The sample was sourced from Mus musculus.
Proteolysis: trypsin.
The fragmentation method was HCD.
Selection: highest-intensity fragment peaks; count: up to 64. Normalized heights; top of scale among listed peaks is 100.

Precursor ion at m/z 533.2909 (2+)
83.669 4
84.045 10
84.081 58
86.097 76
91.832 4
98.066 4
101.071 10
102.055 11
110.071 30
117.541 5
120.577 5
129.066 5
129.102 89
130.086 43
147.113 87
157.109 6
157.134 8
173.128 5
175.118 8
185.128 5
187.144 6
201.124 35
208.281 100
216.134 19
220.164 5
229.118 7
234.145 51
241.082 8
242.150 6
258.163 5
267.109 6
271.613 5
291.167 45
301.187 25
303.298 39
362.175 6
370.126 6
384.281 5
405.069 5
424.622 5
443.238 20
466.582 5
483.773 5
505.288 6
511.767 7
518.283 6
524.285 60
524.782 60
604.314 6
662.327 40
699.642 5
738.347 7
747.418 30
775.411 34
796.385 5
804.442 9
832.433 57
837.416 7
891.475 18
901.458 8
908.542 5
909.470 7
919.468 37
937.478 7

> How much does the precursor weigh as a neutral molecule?
That works out to 1064.567 Da: (m/z − 1.00728) × 2.

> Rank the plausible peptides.
RLMSSSLGSK
ID confidence: near certain, 99%

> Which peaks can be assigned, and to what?
129.10 y1-18
147.11 y1
86.10 imm(L/I)
524.78 precursor-18^2+ isotope
524.29 precursor-18^2+
84.08 imm(K-17)
832.43 b8
234.15 y2
291.17 y3
130.09 y1-17
662.33 b6
919.47 b9
201.12 internal SL
775.41 b7
747.42 a7
216.13 y2-18
891.48 a9
804.44 a8
901.46 b9-18
909.47 y9
796.39 y8
173.13 internal SL-28

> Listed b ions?
b6, b7, b8 and b9.

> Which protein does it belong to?
CLIP-associating protein 1 (Clasp1, Q80TV8), residues 277 to 286.

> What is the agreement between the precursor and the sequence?
That is an error of +2.3 ppm, since the calculated m/z is 533.2897.